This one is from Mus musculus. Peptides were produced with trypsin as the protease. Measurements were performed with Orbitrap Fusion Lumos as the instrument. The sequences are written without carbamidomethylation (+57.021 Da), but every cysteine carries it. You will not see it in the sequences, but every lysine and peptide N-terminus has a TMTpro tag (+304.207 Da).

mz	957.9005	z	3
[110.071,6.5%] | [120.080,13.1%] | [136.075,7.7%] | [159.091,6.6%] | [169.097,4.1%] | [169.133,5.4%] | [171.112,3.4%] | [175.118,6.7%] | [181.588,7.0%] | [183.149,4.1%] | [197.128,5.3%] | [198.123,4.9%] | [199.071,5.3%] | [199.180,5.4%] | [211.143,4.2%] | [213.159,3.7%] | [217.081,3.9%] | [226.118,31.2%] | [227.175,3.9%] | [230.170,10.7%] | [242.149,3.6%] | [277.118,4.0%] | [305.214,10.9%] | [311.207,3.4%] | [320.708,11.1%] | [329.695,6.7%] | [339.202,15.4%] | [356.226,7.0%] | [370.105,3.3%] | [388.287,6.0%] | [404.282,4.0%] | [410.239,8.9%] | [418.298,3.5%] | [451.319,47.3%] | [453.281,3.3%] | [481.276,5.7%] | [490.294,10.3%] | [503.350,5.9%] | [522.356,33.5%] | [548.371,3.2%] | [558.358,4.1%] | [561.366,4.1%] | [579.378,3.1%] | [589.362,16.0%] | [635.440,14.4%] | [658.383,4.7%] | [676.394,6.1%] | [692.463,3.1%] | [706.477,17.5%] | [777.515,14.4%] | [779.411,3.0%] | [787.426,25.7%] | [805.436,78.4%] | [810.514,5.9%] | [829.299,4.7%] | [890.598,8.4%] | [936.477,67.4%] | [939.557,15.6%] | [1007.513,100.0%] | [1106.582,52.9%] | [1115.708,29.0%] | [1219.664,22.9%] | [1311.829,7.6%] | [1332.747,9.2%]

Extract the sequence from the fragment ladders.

The precursor has m/z 957.9005 and charge 3+, which gives a neutral mass of 2870.680 Da.

With water plus a proton (19.018) as the starting point, the y ladder from the C-terminus reads:
y1 451.319: +432.301 = K(+304.21)
y2 522.356: +71.037 = A
y3 635.440: +113.084 = L/I
y4 706.477: +71.037 = A
y5 777.515: +71.038 = A
y6 890.598: +113.083 = L/I
y8 1115.708: +225.110 = a gap that may be P + Q (this step gives no order)
y10 1311.829: +196.121 = a gap that may be P + V (this step gives no order)
Subtract the last y ion from the whole peptide (MH+): 1559.86 = a gap that this step does not resolve

Reading from the N-terminal end, the b series starts at a proton (1.007):
b2 490.294: +489.287 = a gap that may be A + N, or G + Q, after taking off the terminal +304.21 (this step gives no order)
b3 589.362: +99.068 = V
b4 676.394: +87.032 = S
b5 805.436: +129.042 = E
b6 936.477: +131.041 = M
b7 1007.513: +71.036 = A
b8 1106.582: +99.069 = V
b9 1219.664: +113.082 = L/I
b10 1332.747: +113.083 = L/I

b 1332.747 plus y 1311.829 differs from the neutral mass plus two protons by 228.12 = a gap that may be D + L/I, or E + V (this step gives no order)

So far the sequence reads [489.287]VSEMAVLL[228.12][196.121][225.110]LAALAK, with masses in place of the unread parts. Mass does not tell L from I, so L stands for either.

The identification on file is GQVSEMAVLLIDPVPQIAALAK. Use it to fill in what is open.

- [+304.2071]-GQ: calculated 489.287, observed 489.287
- ID: calculated 228.111, observed 228.12
- PV: calculated 196.121, observed 196.121
- PQ: calculated 225.111, observed 225.110
Total: 2870.680 Da calculated, 2870.680 Da from the precursor.

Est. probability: 99%
Fragment assignments:
ion	m/z
b7	1007.513
b5	805.436
b6	936.477
b8	1106.582
y1	451.319
y2	522.356
internal-PQ	226.118
y8	1115.708
b5-H2O	787.426
b9	1219.664
y4	706.477
b3	589.362
internal-PQI	339.202
y5	777.515
y3	635.440
tag ion	305.214
b2	490.294
b10	1332.747
internal-PQIA	410.239
y6	890.598
y10	1311.829
b4	676.394
internal-PQIAA	481.276
internal-PV-CO	169.133
internal-LL-CO	199.180
internal-PV	197.128
internal-SE-H2O	199.071
internal-PQ-CO	198.123
b4-H2O	658.383
y8++	558.358
a3	561.366
internal-SE	217.081
internal-LL	227.175
internal-VL	213.159
internal-QI	242.149
internal-AV	171.112